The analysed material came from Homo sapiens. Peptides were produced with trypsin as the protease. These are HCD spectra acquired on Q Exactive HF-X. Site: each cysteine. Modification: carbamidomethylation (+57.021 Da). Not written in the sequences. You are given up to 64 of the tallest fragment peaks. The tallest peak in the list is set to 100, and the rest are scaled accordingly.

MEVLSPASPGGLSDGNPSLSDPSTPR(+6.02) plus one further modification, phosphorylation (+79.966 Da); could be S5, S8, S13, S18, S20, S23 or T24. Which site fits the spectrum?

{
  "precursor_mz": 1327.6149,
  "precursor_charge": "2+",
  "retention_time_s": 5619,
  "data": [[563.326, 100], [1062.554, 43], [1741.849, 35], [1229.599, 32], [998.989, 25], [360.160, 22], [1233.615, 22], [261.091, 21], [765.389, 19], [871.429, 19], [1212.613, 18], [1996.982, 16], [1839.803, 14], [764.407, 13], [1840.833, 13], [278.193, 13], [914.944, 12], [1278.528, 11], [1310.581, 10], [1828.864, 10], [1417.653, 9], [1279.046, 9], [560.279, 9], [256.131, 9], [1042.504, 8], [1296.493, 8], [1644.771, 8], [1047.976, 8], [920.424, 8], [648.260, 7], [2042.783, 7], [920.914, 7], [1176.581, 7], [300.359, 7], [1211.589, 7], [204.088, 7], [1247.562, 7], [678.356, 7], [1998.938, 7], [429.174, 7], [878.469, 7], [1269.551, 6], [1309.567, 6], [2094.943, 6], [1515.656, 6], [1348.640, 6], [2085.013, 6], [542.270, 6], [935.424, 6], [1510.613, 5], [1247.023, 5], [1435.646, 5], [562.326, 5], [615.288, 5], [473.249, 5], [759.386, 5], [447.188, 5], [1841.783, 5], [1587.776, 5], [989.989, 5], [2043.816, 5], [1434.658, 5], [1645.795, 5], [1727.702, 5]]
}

Answer: S13 (MEVLSPASPGGLS(+79.97)DGNPSLSDPSTPR(+6.02)). The signal assigned to y(18)++ at 920.424, y(14) at 1515.656 and y(18) at 1839.803 is compatible with S13 and not with S8. When tested against y(10) at 1062.554, y(11) at 1176.581 and y(12) at 1233.615, the placement at S13 holds and the placement at S18 does not. There is a fit between y(7) at 765.389, y(10) at 1062.554 and y(12) at 1233.615 and S13, and none between y(7) at 765.389, y(10) at 1062.554 and y(12) at 1233.615 and S20.

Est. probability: 0.99
Fragment annotation:
y(5) 563.326
y(10) 1062.554
y(18)-H3PO4 1741.849
y(21)-H3PO4++ 998.989
b(3) 360.160
y(12) 1233.615
b(2) 261.091
y(7) 765.389
y(18)-H3PO4++ 871.429
y(21)-H3PO4 1996.982
y(18) 1839.803
y(2) 278.193
y(19)-H3PO4++ 914.944
y(19)-H3PO4 1828.864
y(14)-H3PO4 1417.653
b(5) 560.279
int SPA 256.131
y(22)-H3PO4++ 1042.504
y(17)-H3PO4 1644.771
y(21)++ 1047.976
y(18)++ 920.424
y(11) 1176.581
y(6) 678.356
y(8) 878.469
y(21) 2094.943
y(14) 1515.656
y(13) 1348.640
b(5)-H2O 542.270
b(4) 473.249
y(16)-H3PO4 1587.776